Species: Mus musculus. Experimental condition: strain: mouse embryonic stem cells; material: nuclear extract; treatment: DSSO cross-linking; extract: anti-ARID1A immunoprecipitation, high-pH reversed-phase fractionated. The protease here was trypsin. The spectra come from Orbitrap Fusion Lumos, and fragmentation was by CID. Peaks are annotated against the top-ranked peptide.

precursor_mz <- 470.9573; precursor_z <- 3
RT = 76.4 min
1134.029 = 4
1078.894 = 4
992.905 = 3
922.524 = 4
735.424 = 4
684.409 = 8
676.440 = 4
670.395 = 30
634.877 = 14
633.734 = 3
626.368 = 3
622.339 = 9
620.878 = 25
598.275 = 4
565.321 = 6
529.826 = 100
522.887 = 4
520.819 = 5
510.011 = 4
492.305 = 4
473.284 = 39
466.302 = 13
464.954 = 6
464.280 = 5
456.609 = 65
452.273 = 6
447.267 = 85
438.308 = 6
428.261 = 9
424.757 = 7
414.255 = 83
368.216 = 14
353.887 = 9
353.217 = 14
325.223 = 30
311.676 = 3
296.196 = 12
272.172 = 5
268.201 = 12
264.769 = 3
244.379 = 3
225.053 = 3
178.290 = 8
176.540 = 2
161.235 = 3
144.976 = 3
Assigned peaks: 272.17 = y2, 296.20 = internal S[Dehydrated]IL, 311.68 = y6^2, 325.22 = a4, 353.22 = b4, 368.22 = y7^2, 414.26 = y12^3, 424.76 = y8^2, 428.26 = y4, 438.31 = a5, 464.95 = p-18^3, 466.30 = b5, 473.28 = y9^2, 492.31 = b10^2, 520.82 = b11^2, 529.83 = y10^2, 565.32 = y5, 620.88 = y12^2, 622.34 = y6, 676.44 = b7, 735.42 = y7
Putative IDs: {"AVS[Dehydrated]ILPLLGHGVPR": 0.85}
Mass error: -0.4 ppm; Backbone bonds with an ion: 10 of 13; From protein: WW domain-binding protein 11 (Wbp11, Q923D5); Protein's organism: Mus musculus; Observed mass: 1409.850 Da; Order not fixed by the main ion series: A1-V2, S3-I4, P13-R14